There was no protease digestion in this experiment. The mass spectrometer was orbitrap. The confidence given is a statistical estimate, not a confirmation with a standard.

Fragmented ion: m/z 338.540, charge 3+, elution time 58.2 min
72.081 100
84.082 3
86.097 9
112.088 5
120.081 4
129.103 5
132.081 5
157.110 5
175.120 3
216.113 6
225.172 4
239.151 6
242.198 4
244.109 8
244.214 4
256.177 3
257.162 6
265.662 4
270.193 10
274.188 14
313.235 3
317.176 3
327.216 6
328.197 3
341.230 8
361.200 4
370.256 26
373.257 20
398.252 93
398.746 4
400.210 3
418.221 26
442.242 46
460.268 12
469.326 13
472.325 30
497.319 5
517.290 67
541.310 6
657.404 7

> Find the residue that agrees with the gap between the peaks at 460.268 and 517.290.
The step is 57.022; glycine (G) has residue mass 57.021 and matches it.

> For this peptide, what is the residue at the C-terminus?
Valine, symbol V.

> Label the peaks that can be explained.
y2 +RV (274.188) | y3 +W (460.268) | y4 +G (517.290) | b2 +RL (270.193) | b3 +A (341.230) | b4 +G (398.252) | b5 +V (497.319) | y2-H2O (256.177) | y2-NH3 (257.162) | a2 (242.198) | a3 (313.235) | a4 (370.256) | a5 (469.326) | int. GW-CO (216.113) | int. GW (244.109) | int. GWR (400.210) | immonium V (72.081) | immonium L/I (86.097) | immonium R-NH3 (112.088)

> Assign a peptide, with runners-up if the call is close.
1. RLAGVGWRV - 0.99

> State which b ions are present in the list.
b2, b3, b4 and b5.